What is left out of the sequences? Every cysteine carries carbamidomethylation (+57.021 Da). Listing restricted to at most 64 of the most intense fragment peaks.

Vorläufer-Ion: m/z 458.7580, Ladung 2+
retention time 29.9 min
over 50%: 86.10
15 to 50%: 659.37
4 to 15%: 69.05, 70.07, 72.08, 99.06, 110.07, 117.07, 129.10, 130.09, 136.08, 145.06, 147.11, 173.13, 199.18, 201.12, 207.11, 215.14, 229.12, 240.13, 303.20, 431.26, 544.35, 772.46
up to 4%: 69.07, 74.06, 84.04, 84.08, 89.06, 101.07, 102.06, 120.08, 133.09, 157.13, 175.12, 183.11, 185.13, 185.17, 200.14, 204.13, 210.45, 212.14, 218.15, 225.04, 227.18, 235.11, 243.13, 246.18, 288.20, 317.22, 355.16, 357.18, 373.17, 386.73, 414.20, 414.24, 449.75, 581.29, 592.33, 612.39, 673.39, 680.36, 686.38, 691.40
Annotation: 147.11 y1+ +K | 246.18 y2+ +V | 303.20 y3+ +G | 431.26 y4+ +Q | 544.35 y5+ +L | 659.37 y6+ +D | 772.46 y7+ +L | 386.73 y7++ | 145.06 b2+ +GS | 373.17 b4+ +LD | 129.10 y1-H2O+ | 130.09 y1-NH3+ | 414.24 y4-NH3+ | 240.13 b3-H2O+ | 355.16 b4-H2O+ | 117.07 a2+ | 449.75 prec-H2O++ | 173.13 int(SL-CO) | 183.11 int(SL-H2O) | 201.12 int(SL) | 229.12 int(LD) | 357.18 int(DLQ) | 414.20 int(DLQG) | 72.08 immonium V | 84.04 immonium Q-NH3 | 84.08 immonium K-NH3 | 86.10 immonium L/I | 101.07 immonium Q
Peptide: GSLDLQGVK 0.99
Modifications: none | Elemental formula: C39H69N11O14 | Monoisotopic mass: 915.5025 Da | Backbone bonds with an ion: 7 of 8 | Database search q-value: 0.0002 | From protein: Small ribosomal subunit protein uS12 (rpsL, Q0K609) | Position in protein: 100-108 | Protein's organism: Cupriavidus necator | Order taken from the database: G1-S2

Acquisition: Species sampled: Cupriavidus necator H16. Recorded for this sample: strain: H16 (DSM 428); genome: GCA_000009285.2; material: whole cells; setting: chemostat steady state; medium: minimal medium, ammonium limitation (fructose carbon source); dilution rate: 0.25 per hour. The peptides result from digestion with trypsin. Peptides were fragmented with HCD and the spectra were recorded on Q Exactive HF.